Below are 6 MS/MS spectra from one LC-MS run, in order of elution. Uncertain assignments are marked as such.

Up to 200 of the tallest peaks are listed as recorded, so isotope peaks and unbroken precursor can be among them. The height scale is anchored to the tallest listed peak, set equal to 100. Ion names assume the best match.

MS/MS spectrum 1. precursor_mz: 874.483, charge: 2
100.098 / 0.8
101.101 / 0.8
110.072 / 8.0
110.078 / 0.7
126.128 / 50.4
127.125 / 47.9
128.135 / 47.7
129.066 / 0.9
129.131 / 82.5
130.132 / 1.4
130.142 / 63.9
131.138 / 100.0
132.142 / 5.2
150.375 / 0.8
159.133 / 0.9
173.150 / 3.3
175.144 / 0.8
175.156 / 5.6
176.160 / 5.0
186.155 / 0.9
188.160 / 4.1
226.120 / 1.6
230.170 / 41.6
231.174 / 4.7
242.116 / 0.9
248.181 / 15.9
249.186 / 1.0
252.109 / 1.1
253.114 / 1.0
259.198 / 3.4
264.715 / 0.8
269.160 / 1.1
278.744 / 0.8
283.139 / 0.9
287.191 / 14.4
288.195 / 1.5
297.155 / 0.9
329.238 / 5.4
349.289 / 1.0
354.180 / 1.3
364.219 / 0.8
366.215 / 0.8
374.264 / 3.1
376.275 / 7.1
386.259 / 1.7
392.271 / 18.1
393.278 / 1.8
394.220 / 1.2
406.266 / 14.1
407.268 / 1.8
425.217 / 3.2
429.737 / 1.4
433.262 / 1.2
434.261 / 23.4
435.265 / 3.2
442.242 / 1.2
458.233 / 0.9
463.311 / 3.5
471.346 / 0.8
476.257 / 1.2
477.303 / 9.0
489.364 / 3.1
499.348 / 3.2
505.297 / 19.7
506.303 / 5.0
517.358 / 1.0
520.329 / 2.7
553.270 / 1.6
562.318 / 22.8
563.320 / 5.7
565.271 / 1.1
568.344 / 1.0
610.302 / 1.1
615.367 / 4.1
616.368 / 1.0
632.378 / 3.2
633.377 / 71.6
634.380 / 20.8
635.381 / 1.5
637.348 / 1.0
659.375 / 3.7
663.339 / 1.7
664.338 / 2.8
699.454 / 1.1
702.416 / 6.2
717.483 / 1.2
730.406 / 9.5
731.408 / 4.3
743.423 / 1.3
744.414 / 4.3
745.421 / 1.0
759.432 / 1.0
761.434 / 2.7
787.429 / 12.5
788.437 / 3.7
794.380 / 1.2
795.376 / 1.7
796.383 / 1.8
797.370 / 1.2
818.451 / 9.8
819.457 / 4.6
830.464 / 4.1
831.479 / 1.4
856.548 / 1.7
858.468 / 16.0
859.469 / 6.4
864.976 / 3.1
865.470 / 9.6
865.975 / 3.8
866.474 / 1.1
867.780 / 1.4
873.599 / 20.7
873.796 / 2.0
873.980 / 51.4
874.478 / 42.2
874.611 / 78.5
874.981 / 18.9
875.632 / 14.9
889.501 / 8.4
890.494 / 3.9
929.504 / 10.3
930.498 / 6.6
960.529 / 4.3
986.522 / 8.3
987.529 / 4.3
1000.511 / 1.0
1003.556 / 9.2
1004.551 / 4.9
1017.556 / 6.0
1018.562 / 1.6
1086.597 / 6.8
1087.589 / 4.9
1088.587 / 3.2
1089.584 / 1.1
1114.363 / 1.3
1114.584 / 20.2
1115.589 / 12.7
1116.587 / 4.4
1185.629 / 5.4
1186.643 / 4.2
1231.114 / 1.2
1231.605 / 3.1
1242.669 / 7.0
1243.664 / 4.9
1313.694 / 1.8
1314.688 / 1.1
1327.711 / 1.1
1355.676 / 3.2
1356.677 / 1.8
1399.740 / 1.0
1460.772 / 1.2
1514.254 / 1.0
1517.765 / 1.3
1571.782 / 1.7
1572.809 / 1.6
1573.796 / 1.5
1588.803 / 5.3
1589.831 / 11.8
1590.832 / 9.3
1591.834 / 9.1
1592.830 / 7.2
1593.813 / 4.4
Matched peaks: none made
Candidate: unidentified

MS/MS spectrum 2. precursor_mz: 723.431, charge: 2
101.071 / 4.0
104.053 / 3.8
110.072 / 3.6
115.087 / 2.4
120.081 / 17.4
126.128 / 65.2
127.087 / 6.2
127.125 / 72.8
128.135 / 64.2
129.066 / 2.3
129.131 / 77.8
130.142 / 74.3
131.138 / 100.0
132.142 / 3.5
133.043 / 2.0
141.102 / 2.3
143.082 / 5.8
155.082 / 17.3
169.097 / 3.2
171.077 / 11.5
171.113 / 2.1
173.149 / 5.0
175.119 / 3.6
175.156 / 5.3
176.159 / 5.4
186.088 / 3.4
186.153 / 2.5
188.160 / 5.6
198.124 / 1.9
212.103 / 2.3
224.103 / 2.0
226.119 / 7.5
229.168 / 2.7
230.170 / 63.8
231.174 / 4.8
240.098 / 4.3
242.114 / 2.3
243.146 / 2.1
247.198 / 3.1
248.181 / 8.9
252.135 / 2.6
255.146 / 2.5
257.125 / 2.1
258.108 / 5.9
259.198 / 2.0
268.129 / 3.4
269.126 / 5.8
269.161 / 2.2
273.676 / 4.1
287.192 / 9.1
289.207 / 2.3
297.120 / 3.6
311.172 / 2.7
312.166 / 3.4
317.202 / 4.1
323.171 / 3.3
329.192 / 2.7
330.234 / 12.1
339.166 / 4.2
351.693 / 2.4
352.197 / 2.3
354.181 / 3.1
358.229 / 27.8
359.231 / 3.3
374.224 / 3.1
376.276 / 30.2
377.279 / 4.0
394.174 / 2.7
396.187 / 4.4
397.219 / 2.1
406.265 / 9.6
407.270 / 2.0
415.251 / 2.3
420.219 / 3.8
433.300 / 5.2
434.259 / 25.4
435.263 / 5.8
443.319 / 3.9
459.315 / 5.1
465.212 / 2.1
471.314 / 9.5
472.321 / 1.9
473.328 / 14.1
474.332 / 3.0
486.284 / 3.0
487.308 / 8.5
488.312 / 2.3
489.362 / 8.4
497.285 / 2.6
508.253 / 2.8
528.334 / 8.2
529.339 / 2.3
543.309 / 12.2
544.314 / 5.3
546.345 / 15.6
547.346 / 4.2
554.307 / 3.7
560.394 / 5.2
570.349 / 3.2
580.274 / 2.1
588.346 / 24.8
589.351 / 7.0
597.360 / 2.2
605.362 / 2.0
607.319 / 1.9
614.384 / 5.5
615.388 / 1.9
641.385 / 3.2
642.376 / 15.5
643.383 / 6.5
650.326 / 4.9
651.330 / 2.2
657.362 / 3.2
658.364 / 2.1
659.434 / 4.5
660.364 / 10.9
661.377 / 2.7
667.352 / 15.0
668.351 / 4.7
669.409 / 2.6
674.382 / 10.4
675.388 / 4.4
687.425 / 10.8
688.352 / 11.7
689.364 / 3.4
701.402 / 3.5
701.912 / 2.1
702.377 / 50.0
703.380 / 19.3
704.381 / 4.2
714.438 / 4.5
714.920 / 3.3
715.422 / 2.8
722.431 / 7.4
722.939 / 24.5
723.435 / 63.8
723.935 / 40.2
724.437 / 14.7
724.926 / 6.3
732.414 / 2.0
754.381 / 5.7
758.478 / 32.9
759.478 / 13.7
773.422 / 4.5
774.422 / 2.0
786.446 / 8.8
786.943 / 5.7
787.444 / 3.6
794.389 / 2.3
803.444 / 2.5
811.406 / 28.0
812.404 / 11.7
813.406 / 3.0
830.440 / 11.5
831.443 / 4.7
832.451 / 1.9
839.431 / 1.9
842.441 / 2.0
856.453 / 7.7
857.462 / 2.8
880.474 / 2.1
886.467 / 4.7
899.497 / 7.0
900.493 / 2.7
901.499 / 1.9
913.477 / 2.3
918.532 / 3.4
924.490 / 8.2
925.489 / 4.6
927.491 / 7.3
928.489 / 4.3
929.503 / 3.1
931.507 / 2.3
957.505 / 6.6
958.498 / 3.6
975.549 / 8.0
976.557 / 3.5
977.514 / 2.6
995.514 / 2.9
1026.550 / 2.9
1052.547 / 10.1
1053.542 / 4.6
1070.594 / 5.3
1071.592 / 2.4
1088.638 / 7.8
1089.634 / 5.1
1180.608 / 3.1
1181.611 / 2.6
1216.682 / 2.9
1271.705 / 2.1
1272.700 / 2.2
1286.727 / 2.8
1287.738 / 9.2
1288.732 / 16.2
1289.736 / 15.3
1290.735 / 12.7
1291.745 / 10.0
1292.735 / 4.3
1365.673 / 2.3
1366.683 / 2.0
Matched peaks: 376.276: y1+; 489.362: y2+; 560.394: y3+; 918.532: y6+; 975.549: y7+; 1088.638: y8+; 358.229: b1+; 471.314: b2+; 528.334: b3+; 886.467: b6+; 957.505: b7+; 1070.594: b8+; 330.234: a1+; 443.319: a2+; 929.503: a7+; 714.438: precursor-H2O++; 714.920: precursor-NH3++; 723.435: precursor++; 101.071: imm. Q; 133.043: imm. C(cam); 230.170: cleaved tag; 126.128: reporter ion; 127.125: reporter ion; 128.135: reporter ion; 129.131: reporter ion; 130.142: reporter ion; 131.138: reporter ion; 132.142: reporter ion isotope; 231.174: cleaved tag isotope; 359.231: b1+ isotope; 377.279: y1+ isotope; 472.321: b2+ isotope; 529.339: b3+ isotope; 715.422: precursor-NH3++ isotope; 723.935: precursor++ isotope; 724.437: precursor++ 2nd isotope; 976.557: y7+ isotope; 1071.592: b8+ isotope; 1089.634: y8+ isotope
Candidate: [TMT6plex]-QLGC[Carbamidomethyl]PTAIK[TMT6plex]
ID confidence: 99%

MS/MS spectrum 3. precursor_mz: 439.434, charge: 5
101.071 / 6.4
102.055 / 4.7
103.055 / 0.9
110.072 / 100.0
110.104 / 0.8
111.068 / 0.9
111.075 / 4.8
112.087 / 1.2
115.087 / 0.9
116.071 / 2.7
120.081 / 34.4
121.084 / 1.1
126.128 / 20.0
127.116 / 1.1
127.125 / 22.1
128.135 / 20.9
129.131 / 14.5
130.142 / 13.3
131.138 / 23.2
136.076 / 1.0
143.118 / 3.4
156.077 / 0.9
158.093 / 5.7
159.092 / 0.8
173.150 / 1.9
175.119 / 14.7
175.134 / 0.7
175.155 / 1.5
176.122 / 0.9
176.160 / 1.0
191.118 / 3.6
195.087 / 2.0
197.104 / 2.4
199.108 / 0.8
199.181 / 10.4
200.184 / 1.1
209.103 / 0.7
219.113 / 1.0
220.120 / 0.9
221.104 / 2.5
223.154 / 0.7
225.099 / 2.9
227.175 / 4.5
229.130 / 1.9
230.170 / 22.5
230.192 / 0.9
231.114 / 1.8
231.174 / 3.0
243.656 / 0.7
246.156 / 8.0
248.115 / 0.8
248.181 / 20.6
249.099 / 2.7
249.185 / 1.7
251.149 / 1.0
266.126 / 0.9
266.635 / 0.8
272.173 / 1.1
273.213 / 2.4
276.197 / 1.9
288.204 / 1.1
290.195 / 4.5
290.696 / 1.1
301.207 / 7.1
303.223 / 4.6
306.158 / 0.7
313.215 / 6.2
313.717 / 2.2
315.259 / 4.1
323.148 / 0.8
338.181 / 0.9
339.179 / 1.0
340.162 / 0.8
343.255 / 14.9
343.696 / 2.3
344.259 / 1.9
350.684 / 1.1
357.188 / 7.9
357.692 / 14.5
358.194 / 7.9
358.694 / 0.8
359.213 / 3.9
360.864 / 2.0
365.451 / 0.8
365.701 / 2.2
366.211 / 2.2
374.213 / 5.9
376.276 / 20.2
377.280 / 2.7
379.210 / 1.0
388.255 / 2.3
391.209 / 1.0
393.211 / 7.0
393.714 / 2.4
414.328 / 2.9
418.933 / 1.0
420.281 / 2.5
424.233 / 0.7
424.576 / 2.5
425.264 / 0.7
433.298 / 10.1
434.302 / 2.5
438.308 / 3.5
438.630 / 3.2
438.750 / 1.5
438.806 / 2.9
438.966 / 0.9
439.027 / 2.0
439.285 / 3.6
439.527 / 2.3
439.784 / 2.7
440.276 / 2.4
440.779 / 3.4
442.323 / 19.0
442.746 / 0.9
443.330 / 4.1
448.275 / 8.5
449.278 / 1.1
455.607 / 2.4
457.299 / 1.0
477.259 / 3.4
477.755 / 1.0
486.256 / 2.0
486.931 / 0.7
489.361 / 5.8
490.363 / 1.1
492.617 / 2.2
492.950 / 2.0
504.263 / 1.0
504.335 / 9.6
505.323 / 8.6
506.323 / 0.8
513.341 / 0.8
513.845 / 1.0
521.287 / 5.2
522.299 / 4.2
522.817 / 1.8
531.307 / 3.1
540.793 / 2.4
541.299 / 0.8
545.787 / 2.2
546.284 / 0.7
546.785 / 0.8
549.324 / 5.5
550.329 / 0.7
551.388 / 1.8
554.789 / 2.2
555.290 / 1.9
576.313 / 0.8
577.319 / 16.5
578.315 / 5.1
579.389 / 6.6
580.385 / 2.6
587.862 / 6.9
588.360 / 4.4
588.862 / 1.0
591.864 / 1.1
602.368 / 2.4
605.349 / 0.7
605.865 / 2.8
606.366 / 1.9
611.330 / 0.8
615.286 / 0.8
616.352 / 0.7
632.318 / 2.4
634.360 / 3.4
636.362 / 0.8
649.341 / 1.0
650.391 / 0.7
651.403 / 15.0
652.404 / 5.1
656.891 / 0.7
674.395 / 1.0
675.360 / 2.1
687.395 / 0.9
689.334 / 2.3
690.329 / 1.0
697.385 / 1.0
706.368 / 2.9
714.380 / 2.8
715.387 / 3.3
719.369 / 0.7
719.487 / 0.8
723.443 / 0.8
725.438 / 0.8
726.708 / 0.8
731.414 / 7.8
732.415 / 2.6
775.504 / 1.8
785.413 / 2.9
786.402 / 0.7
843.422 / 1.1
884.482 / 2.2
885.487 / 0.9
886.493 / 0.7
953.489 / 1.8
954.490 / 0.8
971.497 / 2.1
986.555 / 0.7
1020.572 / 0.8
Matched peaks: 175.119: y1+; 246.156: y2+; 374.213: y3+; 521.287: y4+; 649.341: y5+; 706.368: y6+; 843.422: y7+; 301.207: b1+; 448.275: b2+; 577.319: b3+; 714.380: b4+; 357.692: b4++; 785.413: b5+; 393.211: b5++; 884.482: b6+; 442.746: b6++; 486.256: b7++; 554.789: b8++; 611.330: b9++; 675.360: b10++; 158.093: y1-NH3+; 229.130: y2-NH3+; 357.188: y3-NH3+; 632.318: y5-NH3+; 689.334: y6-NH3+; 477.259: b7-H2O++; 545.787: b8-H2O++; 273.213: a1+; 420.281: a2+; 549.324: a3+; 195.087: internal HG; 197.104: internal SH-CO; 209.103: internal HA; 223.154: internal HL-CO; 225.099: internal SH; 251.149: internal HL; 266.126: internal QH; 323.148: internal QHG; 338.181: internal SHL; 379.210: internal HLQ; 101.071: imm. Q; 102.055: imm. E; 110.072: imm. H; 112.087: imm. R-NH3; 120.081: imm. F; 230.170: cleaved tag; 126.128: reporter ion; 127.125: reporter ion; 128.135: reporter ion; 129.131: reporter ion; 130.142: reporter ion; 131.138: reporter ion; 111.075: imm. H isotope; 121.084: imm. F isotope; 176.122: y1+ isotope; 231.174: cleaved tag isotope; 358.194: b4++ isotope; 358.694: b4++ 2nd isotope; 393.714: b5++ isotope; 449.278: b2+ isotope; 546.284: b8-H2O++ isotope; 546.785: b8-H2O++ 2nd isotope; 550.329: a3+ isotope; 555.290: b8++ isotope; 715.387: b4+ isotope; 885.487: b6+ isotope; 886.493: b6+ 2nd isotope
Candidate: [TMT6plex]-AFEHAVSHLQHGQFQAR with an M+1 precursor
ID confidence: 99%

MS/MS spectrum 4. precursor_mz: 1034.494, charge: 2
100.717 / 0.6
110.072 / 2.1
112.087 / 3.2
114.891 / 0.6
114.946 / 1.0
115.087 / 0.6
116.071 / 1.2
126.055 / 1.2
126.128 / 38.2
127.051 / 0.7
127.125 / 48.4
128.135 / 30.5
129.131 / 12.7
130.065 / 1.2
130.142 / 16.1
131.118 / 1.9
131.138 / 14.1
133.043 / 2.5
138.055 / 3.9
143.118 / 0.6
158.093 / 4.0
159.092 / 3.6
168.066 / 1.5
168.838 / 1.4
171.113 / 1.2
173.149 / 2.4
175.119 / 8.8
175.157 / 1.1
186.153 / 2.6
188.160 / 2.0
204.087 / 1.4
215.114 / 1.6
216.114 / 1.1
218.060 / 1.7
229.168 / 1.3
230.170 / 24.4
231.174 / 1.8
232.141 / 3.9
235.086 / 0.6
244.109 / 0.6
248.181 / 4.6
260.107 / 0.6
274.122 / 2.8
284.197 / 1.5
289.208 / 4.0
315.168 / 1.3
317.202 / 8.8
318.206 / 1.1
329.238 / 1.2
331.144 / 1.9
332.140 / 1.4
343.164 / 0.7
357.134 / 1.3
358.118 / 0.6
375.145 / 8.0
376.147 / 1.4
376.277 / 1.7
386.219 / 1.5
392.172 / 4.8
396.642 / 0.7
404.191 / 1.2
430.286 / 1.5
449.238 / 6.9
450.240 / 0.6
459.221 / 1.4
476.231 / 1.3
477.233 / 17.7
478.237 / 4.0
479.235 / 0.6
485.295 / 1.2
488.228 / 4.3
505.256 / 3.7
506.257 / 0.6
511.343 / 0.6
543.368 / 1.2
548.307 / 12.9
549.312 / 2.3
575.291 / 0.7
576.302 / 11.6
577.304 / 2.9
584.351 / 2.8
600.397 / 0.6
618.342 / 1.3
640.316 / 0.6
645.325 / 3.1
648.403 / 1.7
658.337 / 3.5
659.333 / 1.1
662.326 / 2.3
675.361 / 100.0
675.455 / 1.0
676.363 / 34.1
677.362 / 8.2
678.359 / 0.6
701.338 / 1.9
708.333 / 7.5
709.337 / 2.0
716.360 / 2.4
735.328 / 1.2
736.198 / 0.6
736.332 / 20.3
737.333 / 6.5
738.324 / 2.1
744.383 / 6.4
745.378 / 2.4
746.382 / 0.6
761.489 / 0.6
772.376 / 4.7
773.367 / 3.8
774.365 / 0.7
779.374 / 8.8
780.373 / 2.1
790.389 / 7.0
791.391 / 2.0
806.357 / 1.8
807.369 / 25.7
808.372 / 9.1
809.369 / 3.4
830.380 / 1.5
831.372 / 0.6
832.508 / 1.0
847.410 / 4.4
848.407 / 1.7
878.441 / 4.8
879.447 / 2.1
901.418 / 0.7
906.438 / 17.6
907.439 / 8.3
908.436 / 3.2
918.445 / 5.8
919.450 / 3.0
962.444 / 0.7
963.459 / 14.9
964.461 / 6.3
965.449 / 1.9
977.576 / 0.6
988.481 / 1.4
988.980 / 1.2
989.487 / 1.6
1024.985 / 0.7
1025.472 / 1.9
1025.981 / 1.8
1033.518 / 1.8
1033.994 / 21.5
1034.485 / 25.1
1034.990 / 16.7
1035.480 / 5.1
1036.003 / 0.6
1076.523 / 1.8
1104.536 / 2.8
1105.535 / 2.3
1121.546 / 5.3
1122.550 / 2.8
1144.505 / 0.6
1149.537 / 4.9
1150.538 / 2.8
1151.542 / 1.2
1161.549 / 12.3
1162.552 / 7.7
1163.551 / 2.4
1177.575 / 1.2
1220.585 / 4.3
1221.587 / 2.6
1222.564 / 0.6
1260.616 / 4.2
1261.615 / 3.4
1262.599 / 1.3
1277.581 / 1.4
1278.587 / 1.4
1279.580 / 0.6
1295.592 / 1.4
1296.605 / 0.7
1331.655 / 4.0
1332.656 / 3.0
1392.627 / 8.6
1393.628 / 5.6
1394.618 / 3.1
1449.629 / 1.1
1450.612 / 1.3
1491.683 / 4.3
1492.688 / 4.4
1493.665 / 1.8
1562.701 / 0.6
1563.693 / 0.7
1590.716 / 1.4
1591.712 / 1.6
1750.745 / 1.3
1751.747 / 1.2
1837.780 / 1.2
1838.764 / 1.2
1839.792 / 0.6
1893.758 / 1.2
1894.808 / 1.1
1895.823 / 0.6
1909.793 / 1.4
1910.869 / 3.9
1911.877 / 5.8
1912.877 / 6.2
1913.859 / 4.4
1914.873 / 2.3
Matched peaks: 175.119: y1+; 232.141: y2+; 392.172: y3+; 505.256: y4+; 618.342: y5+; 675.361: y6+; 790.389: y7+; 847.410: y8+; 918.445: y9+; 1104.536: y10+; 1161.549: y11+; 1260.616: y12+; 1331.655: y13+; 1491.683: y14+; 317.202: b1+; 477.233: b2+; 576.302: b3+; 736.332: b4+; 807.369: b5+; 906.438: b6+; 963.459: b7+; 1149.537: b8+; 1220.585: b9+; 1392.627: b11+; 158.093: y1-NH3+; 215.114: y2-NH3+; 375.145: y3-NH3+; 488.228: y4-NH3+; 658.337: y6-NH3+; 773.367: y7-NH3+; 830.380: y8-NH3+; 901.418: y9-NH3+; 459.221: b2-H2O+; 289.208: a1+; 449.238: a2+; 548.307: a3+; 708.333: a4+; 779.374: a5+; 878.441: a6+; 1121.546: a8+; 1024.985: precursor-H2O++; 1025.472: precursor-NH3++; 1033.994: precursor++; 143.118: internal AV-CO; 171.113: internal AV; 216.114: internal GW-CO; 218.060: internal C[Carbamidomethyl]G; 244.109: internal GW; 260.107: internal C[Carbamidomethyl]V; 274.122: internal LC[Carbamidomethyl]; 284.197: internal GIL; 331.144: internal VC[Carbamidomethyl]A; 343.164: internal GN[Deamidated]GI; 112.087: imm. R-NH3; 133.043: imm. C(cam); 159.092: imm. W; 230.170: cleaved tag; 126.128: reporter ion; 127.125: reporter ion; 128.135: reporter ion; 129.131: reporter ion; 130.142: reporter ion; 131.138: reporter ion; 231.174: cleaved tag isotope; 318.206: b1+ isotope; 376.147: y3-NH3+ isotope; 450.240: a2+ isotope; 478.237: b2+ isotope; 506.257: y4+ isotope; 549.312: a3+ isotope; 577.304: b3+ isotope; 676.363: y6+ isotope; 677.362: y6+ 2nd isotope; 678.359: y6+ 3rd isotope; 709.337: a4+ isotope; 737.333: b4+ isotope; 774.365: y7-NH3+ isotope; 780.373: a5+ isotope; 791.391: y7+ isotope; 808.372: b5+ isotope; 809.369: b5+ 2nd isotope; 848.407: y8+ isotope; 879.447: a6+ isotope; 907.439: b6+ isotope; 908.436: b6+ 2nd isotope; 919.450: y9+ isotope; 964.461: b7+ isotope; 1025.981: precursor-NH3++ isotope; 1105.535: y10+ isotope; 1122.550: a8+ isotope; 1150.538: b8+ isotope; 1151.542: b8+ 2nd isotope; 1162.552: y11+ isotope; 1163.551: y11+ 2nd isotope; 1221.587: b9+ isotope; 1261.615: y12+ isotope; 1332.656: y13+ isotope; 1393.628: b11+ isotope; 1492.688: y14+ isotope
Candidate: [TMT6plex]-SC[Carbamidomethyl]VC[Carbamidomethyl]AVGWAGN[Deamidated]GILC[Carbamidomethyl]GR with an M+1 precursor
ID confidence: 90%

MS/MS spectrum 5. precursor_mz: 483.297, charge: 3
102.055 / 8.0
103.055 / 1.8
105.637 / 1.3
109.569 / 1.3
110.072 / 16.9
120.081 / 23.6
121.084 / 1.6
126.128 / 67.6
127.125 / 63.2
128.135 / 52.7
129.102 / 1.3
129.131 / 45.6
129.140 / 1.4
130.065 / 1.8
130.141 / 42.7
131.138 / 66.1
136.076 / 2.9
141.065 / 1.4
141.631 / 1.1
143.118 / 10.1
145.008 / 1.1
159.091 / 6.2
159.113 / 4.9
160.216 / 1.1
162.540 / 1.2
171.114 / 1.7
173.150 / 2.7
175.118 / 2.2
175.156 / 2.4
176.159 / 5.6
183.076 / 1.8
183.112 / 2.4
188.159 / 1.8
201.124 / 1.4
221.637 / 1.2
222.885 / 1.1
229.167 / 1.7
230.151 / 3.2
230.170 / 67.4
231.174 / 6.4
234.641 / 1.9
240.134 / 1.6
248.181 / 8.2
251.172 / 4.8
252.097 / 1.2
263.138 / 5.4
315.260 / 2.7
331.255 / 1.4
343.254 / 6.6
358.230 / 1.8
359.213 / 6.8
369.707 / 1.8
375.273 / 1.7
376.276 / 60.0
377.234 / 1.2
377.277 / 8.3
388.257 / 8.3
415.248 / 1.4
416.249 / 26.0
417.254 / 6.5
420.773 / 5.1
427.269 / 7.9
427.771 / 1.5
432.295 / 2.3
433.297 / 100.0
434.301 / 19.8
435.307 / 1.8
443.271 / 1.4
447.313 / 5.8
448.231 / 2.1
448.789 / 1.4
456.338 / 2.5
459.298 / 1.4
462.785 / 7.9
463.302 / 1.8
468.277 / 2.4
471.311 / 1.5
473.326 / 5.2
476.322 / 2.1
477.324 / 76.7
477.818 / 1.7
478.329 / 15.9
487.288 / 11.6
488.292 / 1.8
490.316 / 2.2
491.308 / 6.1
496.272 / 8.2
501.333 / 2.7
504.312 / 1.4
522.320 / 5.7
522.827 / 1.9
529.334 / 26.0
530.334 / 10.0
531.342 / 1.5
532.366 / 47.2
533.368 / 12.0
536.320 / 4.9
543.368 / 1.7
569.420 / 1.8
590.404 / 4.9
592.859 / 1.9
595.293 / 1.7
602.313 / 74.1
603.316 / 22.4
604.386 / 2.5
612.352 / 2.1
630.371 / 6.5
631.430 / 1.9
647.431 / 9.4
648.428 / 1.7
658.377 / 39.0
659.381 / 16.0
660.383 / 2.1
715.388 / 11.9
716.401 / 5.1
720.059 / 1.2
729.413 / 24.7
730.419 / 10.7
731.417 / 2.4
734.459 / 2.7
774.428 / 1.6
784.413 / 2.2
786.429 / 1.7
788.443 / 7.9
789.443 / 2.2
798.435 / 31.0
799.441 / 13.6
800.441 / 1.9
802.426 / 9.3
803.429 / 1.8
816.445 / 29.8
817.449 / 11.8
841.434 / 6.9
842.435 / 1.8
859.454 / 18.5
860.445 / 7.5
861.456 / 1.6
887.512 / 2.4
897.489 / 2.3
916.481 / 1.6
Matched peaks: 376.276: y1+; 433.297: y2+; 532.366: y3+; 631.430: y4+; 416.249: b1+; 529.334: b2+; 658.377: b3+; 729.413: b4+; 816.445: b5+; 798.435: b5-H2O+; 388.257: a1+; 102.055: imm. E; 159.091: imm. W; 230.170: cleaved tag; 126.128: reporter ion; 127.125: reporter ion; 128.135: reporter ion; 129.131: reporter ion; 129.140: reporter ion; 130.141: reporter ion; 131.138: reporter ion; 231.174: cleaved tag isotope; 377.277: y1+ isotope; 417.254: b1+ isotope; 434.301: y2+ isotope; 435.307: y2+ 2nd isotope; 530.334: b2+ isotope; 531.342: b2+ 2nd isotope; 533.368: y3+ isotope; 659.381: b3+ isotope; 660.383: b3+ 2nd isotope; 730.419: b4+ isotope; 731.417: b4+ 2nd isotope; 799.441: b5-H2O+ isotope; 800.441: b5-H2O+ 2nd isotope; 817.449: b5+ isotope
Candidate: [TMT6plex]-WLEASVVGK[TMT6plex] with an M+1 precursor
ID confidence: 99%

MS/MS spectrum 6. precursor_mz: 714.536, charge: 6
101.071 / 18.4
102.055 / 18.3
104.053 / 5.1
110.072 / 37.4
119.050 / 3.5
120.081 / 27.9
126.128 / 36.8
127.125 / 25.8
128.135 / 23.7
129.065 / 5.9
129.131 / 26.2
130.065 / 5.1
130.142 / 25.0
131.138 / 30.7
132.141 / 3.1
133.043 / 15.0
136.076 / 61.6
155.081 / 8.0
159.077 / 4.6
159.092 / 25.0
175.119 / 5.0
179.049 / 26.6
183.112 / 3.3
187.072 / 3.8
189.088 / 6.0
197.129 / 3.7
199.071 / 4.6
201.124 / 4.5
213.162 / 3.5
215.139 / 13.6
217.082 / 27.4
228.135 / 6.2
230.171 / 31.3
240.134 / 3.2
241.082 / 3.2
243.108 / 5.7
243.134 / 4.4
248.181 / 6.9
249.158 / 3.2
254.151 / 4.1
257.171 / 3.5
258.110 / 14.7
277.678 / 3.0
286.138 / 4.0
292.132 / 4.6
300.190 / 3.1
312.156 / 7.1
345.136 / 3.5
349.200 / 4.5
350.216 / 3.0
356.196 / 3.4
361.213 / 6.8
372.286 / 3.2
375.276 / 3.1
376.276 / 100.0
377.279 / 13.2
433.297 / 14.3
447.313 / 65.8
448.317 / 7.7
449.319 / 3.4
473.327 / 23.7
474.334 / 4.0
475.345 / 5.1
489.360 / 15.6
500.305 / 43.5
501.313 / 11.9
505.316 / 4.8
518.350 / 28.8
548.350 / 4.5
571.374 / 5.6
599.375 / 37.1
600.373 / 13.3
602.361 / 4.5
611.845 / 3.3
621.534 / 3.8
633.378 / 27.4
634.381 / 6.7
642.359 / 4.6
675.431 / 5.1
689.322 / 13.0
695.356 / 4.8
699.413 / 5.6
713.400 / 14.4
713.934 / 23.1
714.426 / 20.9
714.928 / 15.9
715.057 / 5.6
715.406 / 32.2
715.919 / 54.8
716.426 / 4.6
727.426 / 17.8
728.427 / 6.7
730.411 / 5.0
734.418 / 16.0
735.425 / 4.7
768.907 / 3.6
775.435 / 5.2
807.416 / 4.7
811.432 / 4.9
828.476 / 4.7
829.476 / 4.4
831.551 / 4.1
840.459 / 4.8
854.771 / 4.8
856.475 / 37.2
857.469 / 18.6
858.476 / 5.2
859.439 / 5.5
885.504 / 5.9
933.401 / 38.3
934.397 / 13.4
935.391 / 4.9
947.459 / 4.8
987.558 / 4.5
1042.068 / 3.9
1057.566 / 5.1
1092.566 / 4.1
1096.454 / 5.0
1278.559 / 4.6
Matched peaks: 376.276: y1+; 447.313: y2+; 518.350: y3+; 633.378: y4+; 734.418: y5+; 987.558: y8+; 500.305: b3+; 599.375: b4+; 727.426: b5+; 856.475: b6+; 571.374: a4+; 828.476: a6+; 254.151: internal PGV; 258.110: internal DAA; 101.071: imm. Q; 102.055: imm. E; 104.053: imm. M; 110.072: imm. H; 133.043: imm. C(cam); 230.171: cleaved tag; 126.128: reporter ion; 127.125: reporter ion; 128.135: reporter ion; 129.131: reporter ion; 130.142: reporter ion; 131.138: reporter ion; 132.141: reporter ion isotope; 377.279: y1+ isotope; 448.317: y2+ isotope; 449.319: y2+ 2nd isotope; 600.373: b4+ isotope; 634.381: y4+ isotope; 728.427: b5+ isotope; 735.425: y5+ isotope; 829.476: a6+ isotope
Candidate: [TMT6plex]-VGNVQELSELSEQVLETLHDAMHETLC[Carbamidomethyl]PGVTDAAK[TMT6plex] with an M+3 precursor
ID confidence: 90%

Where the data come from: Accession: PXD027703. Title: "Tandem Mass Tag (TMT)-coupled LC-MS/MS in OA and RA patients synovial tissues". This one is from Homo sapiens. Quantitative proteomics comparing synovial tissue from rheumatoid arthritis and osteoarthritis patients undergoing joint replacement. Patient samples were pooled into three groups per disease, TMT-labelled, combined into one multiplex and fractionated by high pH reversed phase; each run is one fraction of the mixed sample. Recorded for this sample: run type: fraction series; material: synovial tissue; mixed groups: rheumatoid arthritis pools and osteoarthritis pools; extract: high pH reversed-phase peptide fraction. Proteolytic enzyme: trypsin. Instrument: Q Exactive; fragmentation: HCD.